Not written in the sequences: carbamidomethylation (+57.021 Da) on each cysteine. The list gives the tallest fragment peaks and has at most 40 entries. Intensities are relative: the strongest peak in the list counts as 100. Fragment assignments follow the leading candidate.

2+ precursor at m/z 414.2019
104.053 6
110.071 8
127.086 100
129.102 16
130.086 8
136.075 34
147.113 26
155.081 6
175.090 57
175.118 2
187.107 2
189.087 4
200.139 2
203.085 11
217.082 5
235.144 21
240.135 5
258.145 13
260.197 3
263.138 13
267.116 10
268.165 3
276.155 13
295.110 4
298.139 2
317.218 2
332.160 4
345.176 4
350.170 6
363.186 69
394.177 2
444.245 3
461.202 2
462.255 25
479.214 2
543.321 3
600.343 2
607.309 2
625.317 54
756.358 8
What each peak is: 147.113 y1, 276.155 y2, 363.186 y3, 462.255 y4, 625.317 y5, 756.358 y6, 203.085 b2, 129.102 y1-H2O, 130.086 y1-NH3, 258.145 y2-H2O, 345.176 y3-H2O, 444.245 y4-H2O, 607.309 y5-H2O, 175.090 a2, 187.107 int VS, 189.087 int SE-CO, 217.082 int SE, 235.144 int YV-CO, 263.138 int YV, 267.116 int MY-CO, 295.110 int MY, 332.160 int YVS-H2O, 350.170 int YVS, 394.177 int MYV, 479.214 int YVSE, 104.053 Imm-M, 136.075 Imm-Y
Best match: AMYVSEK (firm, 99%)
Elemental formula: C36H58N8O12S; Explained intensity: 75%; Cleavages seen: 6 of 6; Precursor neutral mass: 826.389 Da; Order taken from the database: none

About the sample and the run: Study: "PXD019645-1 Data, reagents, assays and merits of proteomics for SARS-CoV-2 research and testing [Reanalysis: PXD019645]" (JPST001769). Cell line proteomes, likely fractionated for deep coverage and in part stable isotope labelled; LC-MS/MS on Orbitrap Fusion Lumos; reprocessed with MaxQuant. Digestion protease: trypsin. Instrument | Orbitrap Fusion Lumos.